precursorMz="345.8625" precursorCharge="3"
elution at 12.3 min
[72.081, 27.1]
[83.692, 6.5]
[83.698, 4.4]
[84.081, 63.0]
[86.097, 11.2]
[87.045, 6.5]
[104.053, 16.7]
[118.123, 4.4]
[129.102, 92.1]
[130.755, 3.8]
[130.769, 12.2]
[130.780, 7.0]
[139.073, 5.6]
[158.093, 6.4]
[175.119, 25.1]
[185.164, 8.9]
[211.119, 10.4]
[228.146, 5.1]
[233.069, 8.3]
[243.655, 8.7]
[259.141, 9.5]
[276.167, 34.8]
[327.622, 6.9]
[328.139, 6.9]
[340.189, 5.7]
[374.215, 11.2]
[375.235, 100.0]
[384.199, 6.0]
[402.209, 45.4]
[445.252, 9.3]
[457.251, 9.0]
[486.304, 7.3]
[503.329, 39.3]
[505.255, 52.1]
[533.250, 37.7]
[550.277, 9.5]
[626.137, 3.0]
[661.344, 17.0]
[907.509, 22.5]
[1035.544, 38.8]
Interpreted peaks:
72.081,immonium V
84.081,immonium K-NH3
104.053,immonium M
158.093,b3++
175.119,y1
211.119,b2-NH3
228.146,b2
243.655,y4-NH3++
259.141,y2-NH3
276.167,y2
340.189,precursor-NH3+++
374.215,a4
375.235,y3
384.199,b4-H2O
402.209,b4
486.304,y4-NH3
503.329,y4
505.255,a5
533.250,b5
661.344,b6
Matches: {"ARSSMKVTR": "99%"}
Modifications: none
Chemical formula: C41H78N16O13S
Backbone bonds with an ion: 7 of 8
Protein: SPRY domain-containing SOCS box protein 3 (SPSB3, Q6PJ21)
Taxon: Homo sapiens
Precursor neutral mass: 1034.566 Da
Order not shown by the fragments: A1-R2

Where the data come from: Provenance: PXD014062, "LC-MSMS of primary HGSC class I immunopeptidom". The specimen is from Homo sapiens. Enzyme field: none; sample not digested. Data were collected on Q Exactive HF.